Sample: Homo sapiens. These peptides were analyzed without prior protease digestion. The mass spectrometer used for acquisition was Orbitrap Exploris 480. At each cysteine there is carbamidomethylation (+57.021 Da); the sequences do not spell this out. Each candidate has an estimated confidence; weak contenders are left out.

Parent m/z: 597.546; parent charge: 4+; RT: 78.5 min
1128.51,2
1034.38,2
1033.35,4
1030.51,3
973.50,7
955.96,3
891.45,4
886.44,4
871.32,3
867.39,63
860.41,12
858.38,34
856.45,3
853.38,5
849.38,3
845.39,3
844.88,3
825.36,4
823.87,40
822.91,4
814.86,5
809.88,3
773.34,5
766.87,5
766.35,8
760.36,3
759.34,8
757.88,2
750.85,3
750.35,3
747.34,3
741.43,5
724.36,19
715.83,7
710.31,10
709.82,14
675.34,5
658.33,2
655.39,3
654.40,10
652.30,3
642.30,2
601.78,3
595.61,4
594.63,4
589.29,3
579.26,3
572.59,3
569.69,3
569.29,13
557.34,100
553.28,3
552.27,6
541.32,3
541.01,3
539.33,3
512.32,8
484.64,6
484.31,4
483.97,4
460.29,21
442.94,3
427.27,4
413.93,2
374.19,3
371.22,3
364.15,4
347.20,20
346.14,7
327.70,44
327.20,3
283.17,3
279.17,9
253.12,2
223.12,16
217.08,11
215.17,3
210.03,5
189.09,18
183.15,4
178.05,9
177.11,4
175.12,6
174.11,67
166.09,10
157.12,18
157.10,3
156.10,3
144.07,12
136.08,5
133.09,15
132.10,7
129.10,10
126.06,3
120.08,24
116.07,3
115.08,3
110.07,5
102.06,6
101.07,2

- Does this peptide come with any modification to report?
  No modifications to list.

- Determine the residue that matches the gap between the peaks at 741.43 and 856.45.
  Measured gap 115.02 versus residue mass 115.03: a match to aspartate (D).

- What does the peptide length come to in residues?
  It has 20 residues.

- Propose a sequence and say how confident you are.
  1) DTFLEHMCRLDIDSPPITAR (prob. 0.99)

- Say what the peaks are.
  E immonium = 102.06; H immonium = 110.07; F immonium = 120.08; y1 = 175.12; a2 = 189.09; b2 = 217.08; y5 2+ = 279.17; y6 2+ = 327.70; b3-H2O = 346.14; y3 = 347.20; b3 = 364.15; y4 = 460.29; y5-H2O = 539.33; y5 = 557.34; y15 3+ = 594.63; b10 2+ = 652.30; y6 = 654.40; y17 3+ = 675.34; b11 2+ = 709.82; y18 3+ = 724.36; y7 = 741.43; b12 2+ = 766.35; b13-H2O 2+ = 814.86; y14 2+ = 822.91; b13 2+ = 823.87; y8 = 856.45; b14-H2O 2+ = 858.38; b14 2+ = 867.39; y15 2+ = 891.45; y16 2+ = 955.96

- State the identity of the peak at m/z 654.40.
  mz=654.40; ion=y6; description=the last 6 residues (PPITAR), charge 1+

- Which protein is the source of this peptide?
  Pyruvate kinase PKM (PKM, P14618), residues 24 to 43.

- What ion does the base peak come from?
  m/z 557.34 is y5: the last 5 residues (PITAR), charge 1+.